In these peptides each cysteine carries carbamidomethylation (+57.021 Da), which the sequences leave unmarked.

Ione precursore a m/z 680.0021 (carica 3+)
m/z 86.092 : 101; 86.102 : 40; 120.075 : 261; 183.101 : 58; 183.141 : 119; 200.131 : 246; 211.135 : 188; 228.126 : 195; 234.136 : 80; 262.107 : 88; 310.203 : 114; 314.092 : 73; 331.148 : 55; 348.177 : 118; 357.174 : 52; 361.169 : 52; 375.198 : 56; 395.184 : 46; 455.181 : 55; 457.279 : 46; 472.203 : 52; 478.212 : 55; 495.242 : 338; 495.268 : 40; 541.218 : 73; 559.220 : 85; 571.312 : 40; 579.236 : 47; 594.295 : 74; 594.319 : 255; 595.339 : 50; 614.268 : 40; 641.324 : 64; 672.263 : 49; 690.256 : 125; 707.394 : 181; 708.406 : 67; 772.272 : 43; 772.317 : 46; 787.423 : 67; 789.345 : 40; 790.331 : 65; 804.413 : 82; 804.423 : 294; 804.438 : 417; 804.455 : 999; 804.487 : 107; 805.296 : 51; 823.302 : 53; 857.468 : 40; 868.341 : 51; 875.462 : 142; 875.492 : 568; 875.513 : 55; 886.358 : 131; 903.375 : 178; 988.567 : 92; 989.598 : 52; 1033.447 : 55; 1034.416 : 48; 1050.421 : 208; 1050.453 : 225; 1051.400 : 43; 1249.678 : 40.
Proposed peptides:
#1 NLEDSMVNFLAPLVFNSK, probability 0.90
PTMs: none; Intensity explained: 42%; Bond coverage: 9 of 17; Taxon: Helicobacter pylori; Observed mass: 2036.984 Da; Stretches of unproven order: N1-E3, S5-V7, V14-K18
What each peak is:
357.174  b3
375.198  internal NFL
455.181  b4-NH3
457.279  internal PLVF
472.203  b4
541.218  b5-H2O
594.319  y5
672.263  b6-H2O
707.394  y6
772.317  b7-NH3
787.423  y7-NH3
789.345  b7
804.455  y7
857.468  y8-H2O
875.492  y8
886.358  b8-NH3
903.375  b8
988.567  y9
1033.447  b9-NH3
1050.453  b9
1249.678  y11

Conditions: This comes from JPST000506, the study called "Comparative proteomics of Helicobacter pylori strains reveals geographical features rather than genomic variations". The sample: organism: Helicobacter pylori. The protease used was trypsin.